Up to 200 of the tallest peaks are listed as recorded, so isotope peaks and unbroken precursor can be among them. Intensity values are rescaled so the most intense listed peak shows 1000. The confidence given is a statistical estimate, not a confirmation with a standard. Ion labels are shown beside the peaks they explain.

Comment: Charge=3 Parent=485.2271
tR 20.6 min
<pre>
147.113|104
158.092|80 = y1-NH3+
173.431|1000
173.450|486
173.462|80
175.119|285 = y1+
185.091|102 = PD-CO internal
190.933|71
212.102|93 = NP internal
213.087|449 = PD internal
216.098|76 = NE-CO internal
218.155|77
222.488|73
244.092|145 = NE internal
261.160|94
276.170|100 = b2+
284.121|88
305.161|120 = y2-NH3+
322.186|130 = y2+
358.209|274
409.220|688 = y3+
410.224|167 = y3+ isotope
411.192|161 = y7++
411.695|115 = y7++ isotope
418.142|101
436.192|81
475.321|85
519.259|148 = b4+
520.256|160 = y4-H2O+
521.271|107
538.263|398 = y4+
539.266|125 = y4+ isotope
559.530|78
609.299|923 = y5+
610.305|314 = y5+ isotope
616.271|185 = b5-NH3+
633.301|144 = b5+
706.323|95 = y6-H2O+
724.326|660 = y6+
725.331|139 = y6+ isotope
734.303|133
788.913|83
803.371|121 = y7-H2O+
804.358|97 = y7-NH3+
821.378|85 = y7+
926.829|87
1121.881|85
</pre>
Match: FKNENPDAESFR - 99%
Mods: none
Molecular formula: C63H92N18O22
Precursor mass error: -2.7 ppm
Share of listed intensity explained: 66%
Bonds covered: 9 of 11
Protein: L-serine dehydratase (sdaB, Q17ZW7)
Protein positions: 29-40
Species: Clostridioides difficile
Measured neutral mass: 1452.659 Da

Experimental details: Sample origin: Clostridioides difficile 630. The enzyme used for digestion was trypsin. The peptide ions were fragmented by HCD; the mass spectrometer was Orbitrap Fusion.